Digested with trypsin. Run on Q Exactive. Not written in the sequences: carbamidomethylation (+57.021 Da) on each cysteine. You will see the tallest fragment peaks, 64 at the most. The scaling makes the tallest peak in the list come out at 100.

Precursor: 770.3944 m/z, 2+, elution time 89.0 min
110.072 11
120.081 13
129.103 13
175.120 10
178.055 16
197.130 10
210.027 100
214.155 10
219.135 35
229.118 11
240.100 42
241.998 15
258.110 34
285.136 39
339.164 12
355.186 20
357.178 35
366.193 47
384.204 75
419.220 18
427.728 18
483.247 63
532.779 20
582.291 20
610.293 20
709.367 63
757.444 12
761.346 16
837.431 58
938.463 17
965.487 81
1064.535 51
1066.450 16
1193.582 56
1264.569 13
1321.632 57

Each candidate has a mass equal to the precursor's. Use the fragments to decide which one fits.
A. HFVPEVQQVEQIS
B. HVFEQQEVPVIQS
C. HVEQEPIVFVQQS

It is A, HFVPEVQQVEQIS. Ion types: b and y; matched: 14 for A, 2 for B and 0 for C.

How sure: 99%
Ion assignments: 219.14 -> y(2), 285.14 -> b(2), 384.20 -> b(3), 610.29 -> b(5), 709.37 -> b(6), 355.19 -> b(6) 2+, 837.43 -> b(7), 419.22 -> b(7) 2+, 965.49 -> b(8), 483.25 -> b(8) 2+, 1064.54 -> b(9), 532.78 -> b(9) 2+, 1193.58 -> b(10), 1321.63 -> b(11), 366.19 -> b(3)-H2O, 197.13 -> VP internal, 229.12 -> EV internal, 240.10 -> EQ-H2O internal, 258.11 -> EQ internal, 339.16 -> EVQ-H2O internal, 357.18 -> EVQ internal, 582.29 -> PEVQQ internal, 110.07 -> imm H, 120.08 -> imm F